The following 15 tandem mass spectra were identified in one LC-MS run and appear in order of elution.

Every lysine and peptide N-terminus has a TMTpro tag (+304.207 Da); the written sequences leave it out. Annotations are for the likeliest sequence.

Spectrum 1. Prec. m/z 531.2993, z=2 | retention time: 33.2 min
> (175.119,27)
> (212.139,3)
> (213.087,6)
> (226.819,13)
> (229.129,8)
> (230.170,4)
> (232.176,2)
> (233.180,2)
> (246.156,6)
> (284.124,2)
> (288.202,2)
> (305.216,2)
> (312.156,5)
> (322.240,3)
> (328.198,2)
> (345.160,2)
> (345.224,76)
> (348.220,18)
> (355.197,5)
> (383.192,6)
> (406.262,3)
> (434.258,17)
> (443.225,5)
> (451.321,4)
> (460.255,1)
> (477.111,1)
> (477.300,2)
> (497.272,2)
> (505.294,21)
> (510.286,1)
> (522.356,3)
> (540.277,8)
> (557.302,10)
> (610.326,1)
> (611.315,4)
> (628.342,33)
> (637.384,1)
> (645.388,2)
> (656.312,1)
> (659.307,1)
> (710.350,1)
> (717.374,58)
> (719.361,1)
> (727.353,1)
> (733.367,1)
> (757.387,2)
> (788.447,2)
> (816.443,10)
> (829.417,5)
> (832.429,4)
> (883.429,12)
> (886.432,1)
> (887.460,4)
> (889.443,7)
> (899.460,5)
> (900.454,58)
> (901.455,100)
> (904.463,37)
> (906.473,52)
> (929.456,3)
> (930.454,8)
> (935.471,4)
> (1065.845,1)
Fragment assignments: y1 175.119 | y2 246.156 | y3 345.224 | y4 460.255 | y5 557.302 | y6 628.342 | b1 434.258 | b2 505.294 | b4 717.374 | b5 816.443 | y2-17 229.129 | y3-17 328.198 | y4-17 443.225 | y5-17 540.277 | y6-18 610.326 | y6-17 611.315 | a1 406.262 | a2 477.300 | a5 788.447 | int PD 213.087 | int APD 284.124 | int PDV 312.156 | int APDV 383.192 | tag ion 305.216
Peptide: EAPDVAR
Estimated probability: 99%

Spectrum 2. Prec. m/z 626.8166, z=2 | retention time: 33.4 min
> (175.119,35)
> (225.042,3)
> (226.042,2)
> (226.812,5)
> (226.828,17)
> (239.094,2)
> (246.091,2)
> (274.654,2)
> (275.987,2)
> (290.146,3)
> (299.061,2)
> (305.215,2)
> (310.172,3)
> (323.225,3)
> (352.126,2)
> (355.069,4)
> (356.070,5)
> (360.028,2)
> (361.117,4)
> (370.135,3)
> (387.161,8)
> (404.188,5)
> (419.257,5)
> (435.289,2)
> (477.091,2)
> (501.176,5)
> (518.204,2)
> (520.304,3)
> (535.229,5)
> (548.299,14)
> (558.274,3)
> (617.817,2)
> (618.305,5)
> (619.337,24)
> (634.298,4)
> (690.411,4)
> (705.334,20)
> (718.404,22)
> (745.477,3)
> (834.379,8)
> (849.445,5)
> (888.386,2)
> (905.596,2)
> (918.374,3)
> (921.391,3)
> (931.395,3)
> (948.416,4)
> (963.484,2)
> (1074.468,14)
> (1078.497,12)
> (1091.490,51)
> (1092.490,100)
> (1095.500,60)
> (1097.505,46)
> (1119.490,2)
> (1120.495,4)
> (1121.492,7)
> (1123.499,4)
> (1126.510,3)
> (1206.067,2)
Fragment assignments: y1 175.119 | y2 290.146 | y3 404.188 | y4 535.229 | y5 634.298 | y6 705.334 | y7 834.379 | b1 419.257 | b2 548.299 | b3 619.337 | b4 718.404 | b5 849.445 | b6 963.484 | y3-17 387.161 | y4-17 518.204 | a2 520.304 | a4 690.411 | precursor-18^2 617.817 | precursor-17^2 618.305 | int MND 361.117 | tag ion 305.215
Peptide: NEAVMNDR
Estimated probability: 99%

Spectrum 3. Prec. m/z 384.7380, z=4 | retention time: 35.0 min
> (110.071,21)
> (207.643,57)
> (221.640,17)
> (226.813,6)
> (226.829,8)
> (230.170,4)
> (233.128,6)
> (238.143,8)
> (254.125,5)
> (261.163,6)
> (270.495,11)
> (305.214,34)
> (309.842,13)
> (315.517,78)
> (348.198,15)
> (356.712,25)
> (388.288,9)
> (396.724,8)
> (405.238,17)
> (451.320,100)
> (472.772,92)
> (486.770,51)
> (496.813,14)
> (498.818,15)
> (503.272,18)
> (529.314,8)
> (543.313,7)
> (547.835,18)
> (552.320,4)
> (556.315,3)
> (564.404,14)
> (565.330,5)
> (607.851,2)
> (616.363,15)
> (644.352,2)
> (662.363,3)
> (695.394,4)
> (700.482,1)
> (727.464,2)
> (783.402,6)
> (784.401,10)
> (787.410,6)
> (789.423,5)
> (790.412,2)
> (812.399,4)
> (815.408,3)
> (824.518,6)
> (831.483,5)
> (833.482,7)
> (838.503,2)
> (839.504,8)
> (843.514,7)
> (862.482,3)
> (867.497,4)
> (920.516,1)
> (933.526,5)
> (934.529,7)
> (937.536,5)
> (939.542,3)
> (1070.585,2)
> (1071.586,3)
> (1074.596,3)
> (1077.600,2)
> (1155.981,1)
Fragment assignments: y1 451.320 | y2 564.404 | y3 727.464 | y4 824.518 | y6^2 547.835 | b1^2 221.640 | b2 556.315 | b3^2 356.712 | b3^3 238.143 | b4^2 405.238 | b4^3 270.495 | b5^2 486.770 | b6^2 543.313 | b3-17 695.394 | b3-17^2 348.198 | b4-17^2 396.724 | imm H 110.071 | tag ion 305.214
Peptide: HNRPYLK
Estimated probability: 99%

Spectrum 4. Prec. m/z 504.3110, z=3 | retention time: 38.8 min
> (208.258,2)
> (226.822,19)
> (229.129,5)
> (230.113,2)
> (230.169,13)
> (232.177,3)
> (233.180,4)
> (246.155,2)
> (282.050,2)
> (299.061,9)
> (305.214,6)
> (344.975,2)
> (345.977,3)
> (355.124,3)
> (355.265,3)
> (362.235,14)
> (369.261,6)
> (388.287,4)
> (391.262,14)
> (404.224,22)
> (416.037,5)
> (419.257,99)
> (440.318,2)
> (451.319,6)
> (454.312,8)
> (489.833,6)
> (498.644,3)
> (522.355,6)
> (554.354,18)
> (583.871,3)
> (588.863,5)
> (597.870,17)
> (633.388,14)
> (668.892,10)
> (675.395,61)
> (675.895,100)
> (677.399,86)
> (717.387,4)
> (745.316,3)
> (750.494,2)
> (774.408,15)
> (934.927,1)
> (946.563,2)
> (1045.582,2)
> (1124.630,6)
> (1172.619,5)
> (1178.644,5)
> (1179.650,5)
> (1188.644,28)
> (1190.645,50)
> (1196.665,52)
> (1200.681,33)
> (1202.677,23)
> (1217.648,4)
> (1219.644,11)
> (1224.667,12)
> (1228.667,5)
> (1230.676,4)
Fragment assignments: y2 246.155 | y4 404.224 | y7 717.387 | y8 774.408 | b1^2 369.261 | b3^2 454.312 | b4^2 489.833 | b5^2 554.354 | b6^2 597.870 | b7^2 633.388 | y2-17 229.129 | b6-18^2 588.863 | tag ion 305.214
Peptide: KGLAESAAR
Estimated probability: 90%

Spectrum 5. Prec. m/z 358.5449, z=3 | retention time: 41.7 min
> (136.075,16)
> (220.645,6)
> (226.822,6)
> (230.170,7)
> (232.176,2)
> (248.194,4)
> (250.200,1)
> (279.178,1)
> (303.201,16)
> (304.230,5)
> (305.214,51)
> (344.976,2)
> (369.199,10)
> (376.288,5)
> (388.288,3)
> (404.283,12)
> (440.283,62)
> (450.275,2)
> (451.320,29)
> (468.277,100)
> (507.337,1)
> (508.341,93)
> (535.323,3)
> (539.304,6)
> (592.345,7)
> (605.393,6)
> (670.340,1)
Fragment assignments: y3 369.199 | y5 539.304 | y6 670.340 | b1 404.283 | b2 535.323 | b3 592.345 | a1 376.288 | tag ion 305.214
Peptide: VMGIGHR
Estimated probability: 90%

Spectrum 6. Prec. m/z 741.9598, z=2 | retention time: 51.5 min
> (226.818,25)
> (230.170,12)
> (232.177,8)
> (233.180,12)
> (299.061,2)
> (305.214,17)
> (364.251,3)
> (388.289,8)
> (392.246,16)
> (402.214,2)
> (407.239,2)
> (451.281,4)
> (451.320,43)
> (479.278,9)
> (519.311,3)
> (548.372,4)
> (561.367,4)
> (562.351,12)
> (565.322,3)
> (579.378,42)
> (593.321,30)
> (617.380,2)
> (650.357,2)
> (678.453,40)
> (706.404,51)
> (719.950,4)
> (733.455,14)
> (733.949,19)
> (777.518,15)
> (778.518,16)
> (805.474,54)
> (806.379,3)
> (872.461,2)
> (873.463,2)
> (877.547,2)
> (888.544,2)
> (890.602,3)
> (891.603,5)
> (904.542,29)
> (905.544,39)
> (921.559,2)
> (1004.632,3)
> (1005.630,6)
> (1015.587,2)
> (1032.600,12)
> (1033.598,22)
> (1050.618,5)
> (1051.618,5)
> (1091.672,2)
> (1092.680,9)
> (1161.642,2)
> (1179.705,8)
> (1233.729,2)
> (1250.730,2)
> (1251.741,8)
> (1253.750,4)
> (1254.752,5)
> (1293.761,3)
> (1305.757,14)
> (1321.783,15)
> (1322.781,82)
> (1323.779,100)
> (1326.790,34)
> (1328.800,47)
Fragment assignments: y1 451.320 | y2 579.378 | y3 678.453 | y4 777.518 | y5 890.602 | y7 1091.672 | b1 392.246 | b2 479.278 | b3 593.321 | b4 706.404 | b5 805.474 | b6 904.542 | b7 1032.600 | y2-18 561.367 | y2-17 562.351 | a1 364.251 | a2 451.281 | a3 565.322 | tag ion 305.214
Peptide: SSNLVVQK
Estimated probability: 99%

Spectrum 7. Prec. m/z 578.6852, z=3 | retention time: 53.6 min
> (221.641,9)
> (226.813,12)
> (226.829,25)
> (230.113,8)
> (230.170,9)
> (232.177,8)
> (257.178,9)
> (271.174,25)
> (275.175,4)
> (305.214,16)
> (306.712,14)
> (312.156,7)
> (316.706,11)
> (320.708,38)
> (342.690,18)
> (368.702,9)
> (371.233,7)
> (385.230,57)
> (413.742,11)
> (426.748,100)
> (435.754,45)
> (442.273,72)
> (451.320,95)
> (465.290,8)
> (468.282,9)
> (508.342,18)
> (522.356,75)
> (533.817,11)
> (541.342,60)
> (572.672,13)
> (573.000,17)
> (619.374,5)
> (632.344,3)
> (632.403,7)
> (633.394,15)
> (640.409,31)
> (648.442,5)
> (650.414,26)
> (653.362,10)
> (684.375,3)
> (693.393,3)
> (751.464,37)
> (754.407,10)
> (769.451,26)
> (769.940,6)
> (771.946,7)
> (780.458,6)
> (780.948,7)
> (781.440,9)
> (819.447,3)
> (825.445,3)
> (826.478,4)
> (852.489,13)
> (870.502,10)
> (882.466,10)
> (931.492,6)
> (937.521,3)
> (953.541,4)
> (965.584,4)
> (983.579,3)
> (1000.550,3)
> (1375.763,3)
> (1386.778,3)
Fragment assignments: y1 451.320 | y2 522.356 | y3 650.414 | y4 751.464 | b1 442.273 | b1^2 221.641 | b2 541.342 | b2^2 271.174 | b3 640.409 | b3^2 320.708 | b4 769.451 | b4^2 385.230 | b5 870.502 | b5^2 435.754 | b6 983.579 | y3-18 632.403 | y3-17 633.394 | b5-18 852.489 | b5-18^2 426.748 | b7-18^2 533.817 | int TQ 230.113 | tag ion 305.214
Peptide: HVVETLTQAK
Estimated probability: 99%

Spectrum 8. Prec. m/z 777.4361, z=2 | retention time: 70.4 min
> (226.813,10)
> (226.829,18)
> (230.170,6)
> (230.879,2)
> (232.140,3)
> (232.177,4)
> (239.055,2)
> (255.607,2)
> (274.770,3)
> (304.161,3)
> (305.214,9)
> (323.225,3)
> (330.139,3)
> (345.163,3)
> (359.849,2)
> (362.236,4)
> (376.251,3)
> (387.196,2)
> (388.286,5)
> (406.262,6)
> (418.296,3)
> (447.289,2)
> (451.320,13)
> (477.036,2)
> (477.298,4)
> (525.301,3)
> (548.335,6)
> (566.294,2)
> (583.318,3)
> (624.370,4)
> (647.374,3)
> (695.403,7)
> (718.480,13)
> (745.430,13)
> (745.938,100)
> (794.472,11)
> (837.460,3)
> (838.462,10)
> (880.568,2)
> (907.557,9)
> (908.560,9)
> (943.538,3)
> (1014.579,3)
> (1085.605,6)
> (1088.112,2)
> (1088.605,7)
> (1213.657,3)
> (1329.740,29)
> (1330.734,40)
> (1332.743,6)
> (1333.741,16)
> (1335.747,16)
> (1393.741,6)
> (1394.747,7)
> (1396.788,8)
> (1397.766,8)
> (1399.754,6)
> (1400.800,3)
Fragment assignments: y2 304.161 | b1 406.262 | b2 477.298 | b3 548.335 | b4 695.403 | b5 794.472 | b6 907.557 | y3-64 387.196 | y5-64 583.318 | y10-17^2 566.294 | tag ion 305.214 | b6 isotope 908.560
Peptide: TAAFVIPVM[+15.9949]ER
Estimated probability: 90%

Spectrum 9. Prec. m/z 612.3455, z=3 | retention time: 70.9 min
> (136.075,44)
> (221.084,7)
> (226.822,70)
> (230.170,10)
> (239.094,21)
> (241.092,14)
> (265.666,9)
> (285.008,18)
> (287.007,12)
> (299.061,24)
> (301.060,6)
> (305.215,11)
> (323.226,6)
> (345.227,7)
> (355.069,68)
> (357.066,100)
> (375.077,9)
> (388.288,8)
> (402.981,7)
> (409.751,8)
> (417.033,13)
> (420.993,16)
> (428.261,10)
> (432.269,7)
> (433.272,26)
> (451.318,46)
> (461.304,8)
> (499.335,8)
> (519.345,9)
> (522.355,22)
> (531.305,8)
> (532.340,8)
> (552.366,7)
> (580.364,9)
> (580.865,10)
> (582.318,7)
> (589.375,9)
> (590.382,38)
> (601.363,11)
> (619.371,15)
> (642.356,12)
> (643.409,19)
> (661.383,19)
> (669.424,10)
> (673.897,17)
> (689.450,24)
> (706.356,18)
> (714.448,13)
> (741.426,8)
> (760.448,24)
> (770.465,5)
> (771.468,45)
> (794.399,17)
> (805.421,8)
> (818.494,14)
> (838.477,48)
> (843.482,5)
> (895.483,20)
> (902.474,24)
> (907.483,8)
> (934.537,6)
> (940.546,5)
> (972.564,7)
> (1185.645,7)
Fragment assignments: y1 451.318 | y2 522.355 | y3 669.424 | y5 843.482 | y6 940.546 | b2 461.304 | b3 532.340 | b4 619.371 | b6 895.483 | b4-18 601.363 | tag ion 305.215
Peptide: GVASFEPSSFAK
Estimated probability: 90%

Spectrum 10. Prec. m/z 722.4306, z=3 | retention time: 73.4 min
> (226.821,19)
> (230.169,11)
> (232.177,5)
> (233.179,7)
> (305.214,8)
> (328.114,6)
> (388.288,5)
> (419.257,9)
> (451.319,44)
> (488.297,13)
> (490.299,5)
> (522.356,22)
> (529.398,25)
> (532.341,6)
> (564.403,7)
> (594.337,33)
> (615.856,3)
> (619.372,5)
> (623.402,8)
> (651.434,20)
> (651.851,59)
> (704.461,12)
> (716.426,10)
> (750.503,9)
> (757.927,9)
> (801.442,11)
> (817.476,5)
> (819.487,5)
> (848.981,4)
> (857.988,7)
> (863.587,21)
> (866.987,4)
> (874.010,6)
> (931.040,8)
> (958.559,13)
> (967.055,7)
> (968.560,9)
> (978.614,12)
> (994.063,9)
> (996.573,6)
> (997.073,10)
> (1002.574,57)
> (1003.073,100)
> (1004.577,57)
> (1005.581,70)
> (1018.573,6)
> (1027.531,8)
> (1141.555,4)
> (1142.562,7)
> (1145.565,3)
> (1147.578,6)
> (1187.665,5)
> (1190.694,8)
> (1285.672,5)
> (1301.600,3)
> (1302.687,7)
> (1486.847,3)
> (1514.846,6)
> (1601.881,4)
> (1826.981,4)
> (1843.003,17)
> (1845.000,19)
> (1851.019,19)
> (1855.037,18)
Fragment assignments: y1 451.319 | y2 564.403 | y3 651.434 | y4 750.503 | y5 863.587 | y6 978.614 | y8 1190.694 | y12^2 817.476 | y13^2 874.010 | b1 419.257 | b2 532.341 | b3 619.372 | b5 819.487 | b6^2 488.297 | b8 1187.665 | b8^2 594.337 | b9 1302.687 | b9^2 651.851 | b11 1514.846 | b11^2 757.927 | b12 1601.881 | b12^2 801.442 | b13^2 857.988 | b6-17 958.559 | b9-17 1285.672 | b13-18^2 848.981 | a11 1486.847 | precursor-18^3 716.426 | int PDD 328.114 | tag ion 305.214
Peptide: NISSLRPDDIVSIK
Estimated probability: 99%

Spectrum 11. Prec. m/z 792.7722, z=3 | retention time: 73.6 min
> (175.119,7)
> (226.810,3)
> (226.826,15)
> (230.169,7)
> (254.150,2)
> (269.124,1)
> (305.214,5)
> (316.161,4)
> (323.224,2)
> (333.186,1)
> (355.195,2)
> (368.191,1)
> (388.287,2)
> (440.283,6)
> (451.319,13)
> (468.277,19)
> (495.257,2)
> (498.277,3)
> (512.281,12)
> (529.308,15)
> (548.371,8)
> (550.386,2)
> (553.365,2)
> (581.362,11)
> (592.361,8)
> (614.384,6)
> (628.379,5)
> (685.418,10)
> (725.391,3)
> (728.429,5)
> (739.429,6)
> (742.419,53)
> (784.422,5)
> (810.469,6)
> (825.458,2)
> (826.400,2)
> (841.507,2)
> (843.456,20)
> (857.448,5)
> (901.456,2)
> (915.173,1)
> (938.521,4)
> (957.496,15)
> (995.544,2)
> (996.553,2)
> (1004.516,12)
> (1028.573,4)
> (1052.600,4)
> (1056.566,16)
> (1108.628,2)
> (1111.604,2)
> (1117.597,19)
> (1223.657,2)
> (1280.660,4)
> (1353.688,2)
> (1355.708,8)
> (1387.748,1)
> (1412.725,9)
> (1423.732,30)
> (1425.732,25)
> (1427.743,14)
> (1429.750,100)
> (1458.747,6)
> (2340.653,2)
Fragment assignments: y1 451.319 | y2 614.384 | y3 685.418 | y5 841.507 | y7 1052.600 | b3 592.361 | b4 739.429 | b5 810.469 | b6 938.521 | b7 995.544 | b8 1108.628 | b9 1223.657 | tag ion 305.214 | b7 isotope 996.553
Peptide: TSVFAQGLDTPNGVAYK
Estimated probability: 90%
Likely also present: YLFDNVPVGTR/2 at m/z 792.94, with y1 175.119 | y3 333.186 | y5 529.308 | b2 581.362 | y6 628.379 | b3 728.429 | y7 742.419 | b4 843.456 | y8 857.448 | b5 957.496 | y9 1004.516 | b6 1056.566 | y10 1117.597

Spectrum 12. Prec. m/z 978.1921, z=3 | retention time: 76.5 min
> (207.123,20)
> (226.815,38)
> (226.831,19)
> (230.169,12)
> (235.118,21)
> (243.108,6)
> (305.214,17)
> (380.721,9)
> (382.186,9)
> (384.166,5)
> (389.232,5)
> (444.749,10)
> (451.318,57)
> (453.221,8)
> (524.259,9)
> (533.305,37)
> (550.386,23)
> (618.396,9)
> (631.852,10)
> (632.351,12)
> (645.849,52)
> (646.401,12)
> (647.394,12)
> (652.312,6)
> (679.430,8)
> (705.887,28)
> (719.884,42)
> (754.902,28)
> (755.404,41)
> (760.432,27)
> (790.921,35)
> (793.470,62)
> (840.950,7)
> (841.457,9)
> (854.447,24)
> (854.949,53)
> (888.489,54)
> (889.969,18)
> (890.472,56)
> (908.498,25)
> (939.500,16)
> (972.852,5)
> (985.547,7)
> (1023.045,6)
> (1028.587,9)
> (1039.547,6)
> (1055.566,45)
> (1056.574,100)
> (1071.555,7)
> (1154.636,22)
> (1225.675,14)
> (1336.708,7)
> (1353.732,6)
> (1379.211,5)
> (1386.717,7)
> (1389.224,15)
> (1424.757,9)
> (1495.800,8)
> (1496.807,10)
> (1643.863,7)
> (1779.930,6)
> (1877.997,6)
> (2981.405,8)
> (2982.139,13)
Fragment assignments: y1 451.318 | y2 550.386 | y3 679.430 | y5 793.470 | y6 908.498 | y7 1055.566 | y8 1154.636 | y9 1225.675 | y10 1353.732 | y11 1424.757 | y12 1495.800 | y14 1779.930 | y14^2 890.472 | y17^2 1023.045 | b2 533.305 | b4 760.432 | b5 888.489 | b6 985.547 | b7 1056.574 | b9^2 645.849 | b11^2 754.902 | b13^2 854.447 | b14^2 889.969 | b15 1877.997 | b15^2 939.500 | y10-17 1336.708 | b7-17 1039.547 | a3 618.396 | a7 1028.587 | int PH-28 207.123 | int PH 235.118 | int NQ 243.108 | int PHF 382.186 | int APHF 453.221 | int PHFAA 524.259 | tag ion 305.214 | b11^2 isotope 755.404 | y12 isotope 1496.807
Peptide: PMINQPAPHFAAQAVFDGGEVK
Estimated probability: 99%

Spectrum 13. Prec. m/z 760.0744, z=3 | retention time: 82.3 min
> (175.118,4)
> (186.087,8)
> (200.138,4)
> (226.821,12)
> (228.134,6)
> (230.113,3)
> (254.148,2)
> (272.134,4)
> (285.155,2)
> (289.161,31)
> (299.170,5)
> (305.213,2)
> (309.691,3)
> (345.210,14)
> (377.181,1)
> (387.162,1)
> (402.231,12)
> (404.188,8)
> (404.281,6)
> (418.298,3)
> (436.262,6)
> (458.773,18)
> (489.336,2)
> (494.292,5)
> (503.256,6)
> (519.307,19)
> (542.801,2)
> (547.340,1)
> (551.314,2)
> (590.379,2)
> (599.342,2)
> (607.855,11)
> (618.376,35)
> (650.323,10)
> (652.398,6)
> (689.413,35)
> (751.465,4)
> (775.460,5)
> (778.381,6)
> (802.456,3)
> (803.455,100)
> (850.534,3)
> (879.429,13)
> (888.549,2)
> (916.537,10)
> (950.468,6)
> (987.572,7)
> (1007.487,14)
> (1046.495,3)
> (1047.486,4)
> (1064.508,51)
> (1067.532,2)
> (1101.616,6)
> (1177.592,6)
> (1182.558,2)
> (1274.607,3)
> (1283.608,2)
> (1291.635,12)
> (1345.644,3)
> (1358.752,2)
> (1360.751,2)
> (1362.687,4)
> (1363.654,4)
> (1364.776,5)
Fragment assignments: y1 175.118 | y2 289.161 | y3 404.188 | y4 503.256 | y5 650.323 | y6 778.381 | y7 879.429 | y8 950.468 | y9 1007.487 | y10 1064.508 | y11 1177.592 | y12 1291.635 | b1 404.281 | b2 519.307 | b3 618.376 | b4 689.413 | b5 803.455 | b6 916.537 | b7 987.572 | b8 1101.616 | y2-17 272.134 | y3-17 387.162 | y10-18 1046.495 | y10-17 1047.486 | y12-17 1274.607 | y13-17 1345.644 | a3 590.379 | a5 775.460 | a6 888.549 | int AN 186.087 | int NI-28 200.138 | int NI 228.134 | int TQ 230.113 | int VAN 285.155 | int ANI 299.170 | int TQF 377.181 | tag ion 305.213
Peptide: VDVANIANLGGATQFVDNR
Estimated probability: 99%

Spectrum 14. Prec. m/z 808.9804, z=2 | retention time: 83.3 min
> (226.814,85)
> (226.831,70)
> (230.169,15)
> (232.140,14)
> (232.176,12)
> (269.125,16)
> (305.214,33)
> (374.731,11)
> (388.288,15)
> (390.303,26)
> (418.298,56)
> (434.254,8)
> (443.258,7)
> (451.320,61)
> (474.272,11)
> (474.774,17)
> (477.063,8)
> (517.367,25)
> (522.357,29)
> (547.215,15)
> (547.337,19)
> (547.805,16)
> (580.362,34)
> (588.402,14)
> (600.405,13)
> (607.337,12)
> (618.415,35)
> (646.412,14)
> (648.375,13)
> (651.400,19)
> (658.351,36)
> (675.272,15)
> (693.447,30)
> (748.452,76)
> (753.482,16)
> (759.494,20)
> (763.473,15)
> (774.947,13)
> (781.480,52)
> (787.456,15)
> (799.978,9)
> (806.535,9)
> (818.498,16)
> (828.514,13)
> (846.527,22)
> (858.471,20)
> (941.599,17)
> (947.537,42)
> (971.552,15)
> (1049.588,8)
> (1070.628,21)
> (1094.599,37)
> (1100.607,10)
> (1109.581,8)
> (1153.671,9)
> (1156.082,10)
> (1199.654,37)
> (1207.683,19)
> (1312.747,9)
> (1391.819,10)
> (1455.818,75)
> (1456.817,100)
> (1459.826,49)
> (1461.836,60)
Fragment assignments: y2 232.140 | y4 474.272 | y6 658.351 | y8 858.471 | y9 971.552 | y10 1070.628 | y11 1199.654 | b1 418.298 | b2 547.337 | b3 646.412 | b4 759.494 | b5 846.527 | b5-18 828.514 | b6-18 941.599 | a1 390.303 | a3 618.415 | precursor-18^2 799.978 | tag ion 305.214
Peptide: IEVLSIPSIEGR
Estimated probability: 99%
Likely also present: LGLTEEFILAM[+15.9949]HPEAK/3 at m/z 808.45, with y1 451.320 | y2 522.357 | b3 588.402 | y3 651.400 | y4 748.452 | b5 818.498 | b6 947.537 | b7 1094.599 | b8 1207.683 | b10 1391.819

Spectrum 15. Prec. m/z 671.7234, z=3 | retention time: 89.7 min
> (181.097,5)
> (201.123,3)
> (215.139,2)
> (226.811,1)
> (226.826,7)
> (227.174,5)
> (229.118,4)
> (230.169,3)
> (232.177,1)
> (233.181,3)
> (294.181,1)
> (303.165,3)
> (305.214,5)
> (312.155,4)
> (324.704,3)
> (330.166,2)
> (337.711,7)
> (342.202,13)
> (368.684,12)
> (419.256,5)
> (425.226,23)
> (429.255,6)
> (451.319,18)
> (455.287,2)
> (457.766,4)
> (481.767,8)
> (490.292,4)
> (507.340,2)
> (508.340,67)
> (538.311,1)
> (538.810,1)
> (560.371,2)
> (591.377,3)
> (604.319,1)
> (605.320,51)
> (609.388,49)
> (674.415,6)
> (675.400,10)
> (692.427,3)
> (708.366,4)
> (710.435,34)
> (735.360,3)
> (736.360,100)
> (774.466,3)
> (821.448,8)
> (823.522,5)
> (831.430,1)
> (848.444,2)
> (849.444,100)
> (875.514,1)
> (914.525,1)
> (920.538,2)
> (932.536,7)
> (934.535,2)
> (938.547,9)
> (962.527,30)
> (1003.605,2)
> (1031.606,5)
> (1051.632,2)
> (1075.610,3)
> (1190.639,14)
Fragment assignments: y1 451.319 | y2 508.340 | y3 609.388 | y4 710.435 | y5 823.522 | y6 938.547 | y7 1051.632 | b1 419.256 | b2 490.292 | b3 605.320 | b4 736.360 | b5 849.444 | b6 962.527 | b7 1075.610 | b8 1190.639 | y3-18 591.377 | y4-18 692.427 | y6-18 920.538 | b5-18 831.430 | a4 708.366 | a5 821.448 | a6 934.535 | int LD-28 201.123 | int LT 215.139 | int LL 227.174 | int LD 229.118 | int DLT-18 312.155 | int DLT 330.166 | int LLD 342.202 | int LLLD 455.287 | tag ion 305.214
Peptide: NADMLLLDLTTGK
Estimated probability: 99%

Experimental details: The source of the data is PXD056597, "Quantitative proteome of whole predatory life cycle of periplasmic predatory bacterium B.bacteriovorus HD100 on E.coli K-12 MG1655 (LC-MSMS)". Sample species: Bdellovibrio bacteriovorus HD100. Sample conditions: strain: HD100 and K-12 MG1655; material: cell pellet; genotype: wild type; medium: Ca/HEPES buffer. Proteins were digested with trypsin. MS instrument: Orbitrap Fusion Lumos.